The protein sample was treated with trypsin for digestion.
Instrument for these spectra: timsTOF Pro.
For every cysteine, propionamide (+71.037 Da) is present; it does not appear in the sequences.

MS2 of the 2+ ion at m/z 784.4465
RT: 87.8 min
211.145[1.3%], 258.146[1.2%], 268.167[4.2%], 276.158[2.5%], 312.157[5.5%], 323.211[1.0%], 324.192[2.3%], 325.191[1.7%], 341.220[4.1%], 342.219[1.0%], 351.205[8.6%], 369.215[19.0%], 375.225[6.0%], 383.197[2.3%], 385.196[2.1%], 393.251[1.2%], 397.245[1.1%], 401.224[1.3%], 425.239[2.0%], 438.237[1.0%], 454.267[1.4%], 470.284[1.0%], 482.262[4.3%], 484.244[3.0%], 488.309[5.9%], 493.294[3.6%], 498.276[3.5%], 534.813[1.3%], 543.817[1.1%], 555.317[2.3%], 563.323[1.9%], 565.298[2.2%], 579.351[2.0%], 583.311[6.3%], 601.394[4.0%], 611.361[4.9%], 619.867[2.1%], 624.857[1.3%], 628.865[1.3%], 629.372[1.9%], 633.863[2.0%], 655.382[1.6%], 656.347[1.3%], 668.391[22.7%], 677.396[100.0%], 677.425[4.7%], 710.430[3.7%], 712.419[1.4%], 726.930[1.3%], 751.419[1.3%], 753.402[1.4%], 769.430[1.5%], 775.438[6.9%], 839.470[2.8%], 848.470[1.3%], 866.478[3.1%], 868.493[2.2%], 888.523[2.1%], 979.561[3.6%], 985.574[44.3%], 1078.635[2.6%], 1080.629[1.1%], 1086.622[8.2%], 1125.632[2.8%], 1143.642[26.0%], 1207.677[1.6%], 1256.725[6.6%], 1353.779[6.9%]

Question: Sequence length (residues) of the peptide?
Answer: Residues: 14.

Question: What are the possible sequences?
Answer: DVPLGTPLCIIVEK, confident, 99%

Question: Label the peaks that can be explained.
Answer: 276.158 y2+, 375.225 y3+, 488.309 y4+, 601.394 y5+, 775.438 y6+, 888.523 y7+, 985.574 y8+, 493.294 y8++, 1086.622 y9+, 543.817 y9++, 1143.642 y10+, 1256.725 y11+, 628.865 y11++, 1353.779 y12+, 677.396 y12++, 726.930 y13++, 312.157 b3+, 425.239 b4+, 482.262 b5+, 583.311 b6+, 258.146 y2-H2O+, 534.813 y9-H2O++, 1125.632 y10-H2O+, 563.323 y10-H2O++, 619.867 y11-H2O++, 668.391 y12-H2O++, 565.298 b6-H2O+, 397.245 a4+, 454.267 a5+, 555.317 a6+, 211.145 internal PL, 268.167 internal PLG, 369.215 internal PLGT, 401.224 internal LCI, 498.276 internal PLCI, 579.351 internal PLGTPL, 611.361 internal PLCII, 710.430 internal PLCIIV, 629.372 y11++ M+1

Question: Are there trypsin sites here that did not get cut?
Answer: No missed cleavages.

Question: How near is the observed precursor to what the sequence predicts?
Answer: By calculation the m/z is 784.4418, which means an error of +5.9 ppm.

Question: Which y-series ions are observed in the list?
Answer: y2, y3, y4, y5, y6, y7, y8, y9, y10, y11, y12 and y13.

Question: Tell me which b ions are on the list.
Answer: b3, b4, b5 and b6.